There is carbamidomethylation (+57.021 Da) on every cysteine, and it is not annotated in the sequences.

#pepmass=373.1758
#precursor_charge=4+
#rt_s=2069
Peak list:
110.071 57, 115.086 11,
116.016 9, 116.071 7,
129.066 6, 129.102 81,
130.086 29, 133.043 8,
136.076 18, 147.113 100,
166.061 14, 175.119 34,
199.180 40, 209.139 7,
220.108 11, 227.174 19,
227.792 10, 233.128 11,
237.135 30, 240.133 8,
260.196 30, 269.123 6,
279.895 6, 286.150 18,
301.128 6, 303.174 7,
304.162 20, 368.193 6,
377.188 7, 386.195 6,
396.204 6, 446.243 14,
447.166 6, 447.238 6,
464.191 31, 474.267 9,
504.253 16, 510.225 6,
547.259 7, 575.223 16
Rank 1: VHSGEKPYQCER
Estimated confidence: 0.99
Could also be: none
Monoisotopic mass: 1488.6780 Da | Bonds covered: 6 of 11 | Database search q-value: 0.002 | Residues whose order the peaks leave open: V1-H2, S3-E5, K6-P7, Y8-Q9
Fragment matches: 175.119 y1, 304.162 y2, 464.191 y3, 237.135 b2, 510.225 b5, 368.193 b7^2, 286.150 y2-H2O, 447.166 y3-NH3, 575.223 y4-NH3, 209.139 a2, 110.071 imm. H, 133.043 imm. C(cam), 136.076 imm. Y

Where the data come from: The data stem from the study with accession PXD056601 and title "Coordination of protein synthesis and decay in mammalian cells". The sample originates from Mus musculus. Protease: trypsin. Which instrument and fragmentation? Orbitrap Exploris 480 and HCD.